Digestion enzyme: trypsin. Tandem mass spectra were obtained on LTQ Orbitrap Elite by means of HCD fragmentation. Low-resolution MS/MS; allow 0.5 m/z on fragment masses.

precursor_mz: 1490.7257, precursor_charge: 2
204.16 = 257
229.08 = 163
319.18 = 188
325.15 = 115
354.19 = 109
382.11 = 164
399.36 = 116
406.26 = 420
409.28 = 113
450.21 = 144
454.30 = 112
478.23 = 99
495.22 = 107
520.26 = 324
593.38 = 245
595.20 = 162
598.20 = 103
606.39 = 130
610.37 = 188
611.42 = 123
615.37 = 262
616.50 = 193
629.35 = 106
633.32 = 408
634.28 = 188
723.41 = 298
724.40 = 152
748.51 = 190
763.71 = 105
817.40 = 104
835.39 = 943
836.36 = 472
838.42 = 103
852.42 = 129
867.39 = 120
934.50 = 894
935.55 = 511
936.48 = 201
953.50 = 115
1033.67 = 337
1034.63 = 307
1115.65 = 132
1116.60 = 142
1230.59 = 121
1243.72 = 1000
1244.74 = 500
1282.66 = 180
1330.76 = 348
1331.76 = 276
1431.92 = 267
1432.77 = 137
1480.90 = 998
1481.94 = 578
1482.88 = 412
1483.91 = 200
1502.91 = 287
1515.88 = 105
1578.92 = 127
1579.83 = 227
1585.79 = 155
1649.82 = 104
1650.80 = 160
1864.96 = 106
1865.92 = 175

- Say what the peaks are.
  204.16 [y2]; 229.08 [b2]; 319.18 [y3]; 399.36 [b4]; 406.26 [y4]; 478.23 [b5-H2O]; 520.26 [y5]; 593.38 [b6-NH3]; 610.37 [b6]; 615.37 [y6-H2O]; 633.32 [y6]; 634.28 [y6 iso1]; 723.41 [b7]; 724.40 [b7 iso1]; 748.51 [y7]; 817.40 [y8-H2O]; 835.39 [y8]; 836.36 [y8 iso1]; 852.42 [b8]; 934.50 [y9]; 935.55 [y9 iso1]; 953.50 [b9]; 1033.67 [y10]; 1116.60 [b10]; 1230.59 [b11]; 1243.72 [y12]; 1244.74 [y12 iso1]; 1282.66 [y24-H2O(2+)]; 1330.76 [y13]; 1431.92 [y14]; 1432.77 [y14 iso1]; 1578.92 [y15]; 1649.82 [y16]; 1650.80 [b15]; 1864.96 [y18]

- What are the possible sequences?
  IDLGPNIETYNTAM(+15.99)TSPLVVSDLNSDGK [0.99]

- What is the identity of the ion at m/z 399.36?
  m/z: 399.36 | Ion: b4 | Description: the first 4 residues (IDLG), charge 1+

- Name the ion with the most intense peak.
  The signal at m/z 1243.72 corresponds to y12, namely the last 12 residues (PLVVSDLNSDGK), charge 1+.